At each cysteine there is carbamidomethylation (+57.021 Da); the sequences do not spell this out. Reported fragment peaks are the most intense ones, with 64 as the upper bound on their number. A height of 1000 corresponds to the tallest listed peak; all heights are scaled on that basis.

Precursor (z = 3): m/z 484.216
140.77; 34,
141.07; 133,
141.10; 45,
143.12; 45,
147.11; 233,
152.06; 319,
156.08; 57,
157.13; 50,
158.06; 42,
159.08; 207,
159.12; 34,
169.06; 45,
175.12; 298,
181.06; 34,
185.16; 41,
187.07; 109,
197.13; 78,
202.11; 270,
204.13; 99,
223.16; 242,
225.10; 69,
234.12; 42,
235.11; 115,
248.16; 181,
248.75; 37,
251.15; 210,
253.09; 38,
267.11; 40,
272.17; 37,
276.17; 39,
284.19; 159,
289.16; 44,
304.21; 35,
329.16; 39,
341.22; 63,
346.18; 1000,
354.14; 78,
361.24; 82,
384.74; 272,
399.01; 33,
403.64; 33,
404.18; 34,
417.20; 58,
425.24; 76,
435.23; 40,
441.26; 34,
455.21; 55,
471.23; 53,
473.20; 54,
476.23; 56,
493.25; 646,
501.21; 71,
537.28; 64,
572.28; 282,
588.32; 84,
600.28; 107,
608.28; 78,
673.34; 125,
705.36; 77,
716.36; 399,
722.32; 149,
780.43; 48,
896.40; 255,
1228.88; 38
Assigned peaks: 169.06 = b3-NH3++ | 175.12 = y1 | 289.16 = y2 | 329.16 = y3-NH3 | 346.18 = y3 | 354.14 = b3 | 476.23 = y4-NH3 | 493.25 = y4 | 501.21 = b4 | 572.28 = a5 | 600.28 = b5 | 608.28 = y5 | 722.32 = y7
Assignment: TN(deam)HFVEGGDFGNR (95%)
PTMs: deamidation on N2
Molecular formula: C62H87N19O22
Monoisotopic mass: 1449.6273 Da

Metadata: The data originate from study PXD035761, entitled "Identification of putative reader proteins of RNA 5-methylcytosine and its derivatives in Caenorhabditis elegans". Taxon: Caenorhabditis elegans. Experimental condition: material: whole worm lysate, RNA bait pulldown; time: gravid adult; medium: NGM plates with E. coli HB101. The proteins were cleaved with trypsin. What were the spectra measured on? Q Exactive. Fragments with a clear isotope pattern were recalculated as singly charged ions.